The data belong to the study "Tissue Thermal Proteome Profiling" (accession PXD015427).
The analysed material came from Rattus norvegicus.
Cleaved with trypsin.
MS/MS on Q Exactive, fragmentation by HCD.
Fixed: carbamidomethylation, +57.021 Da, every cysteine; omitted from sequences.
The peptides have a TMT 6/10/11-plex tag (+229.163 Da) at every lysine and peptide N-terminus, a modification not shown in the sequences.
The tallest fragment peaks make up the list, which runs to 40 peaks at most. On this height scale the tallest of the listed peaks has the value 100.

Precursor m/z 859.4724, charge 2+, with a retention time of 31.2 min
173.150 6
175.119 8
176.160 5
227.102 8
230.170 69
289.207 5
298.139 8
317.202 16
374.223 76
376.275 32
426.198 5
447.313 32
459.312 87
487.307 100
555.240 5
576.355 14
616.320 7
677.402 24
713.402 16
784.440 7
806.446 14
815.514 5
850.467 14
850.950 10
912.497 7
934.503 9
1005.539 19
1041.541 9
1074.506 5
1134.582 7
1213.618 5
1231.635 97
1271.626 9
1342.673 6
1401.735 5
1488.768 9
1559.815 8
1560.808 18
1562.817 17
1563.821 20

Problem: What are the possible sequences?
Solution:
1. SGIPEAQETEAK (confidence 99%)

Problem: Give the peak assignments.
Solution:
ion	m/z
y1	376.275
y2	447.313
y3	576.355
y4	677.402
y5	806.446
y6	934.503
y7	1005.539
y8	1134.582
y9	1231.635
y9^2	616.320
y11	1401.735
b1	317.202
b2	374.223
b3	487.307
b5	713.402
b6	784.440
b7	912.497
b8	1041.541
b10	1271.626
b11	1342.673
y9-H2O	1213.618
a1	289.207
a3	459.312
p-H2O^2	850.467
PE internal	227.102
PEA internal	298.139
PEAQ internal	426.198
PEAQE internal	555.240
intact tag	230.170

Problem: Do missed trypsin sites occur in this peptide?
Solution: None were missed.

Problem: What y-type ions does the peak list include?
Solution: y1, y2, y3, y4, y5, y6, y7, y8, y9 and y11.

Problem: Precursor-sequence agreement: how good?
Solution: Against the calculated m/z of 859.4723, the error is +0.2 ppm.

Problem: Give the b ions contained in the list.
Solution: b1, b2, b3, b5, b6, b7, b8, b10 and b11.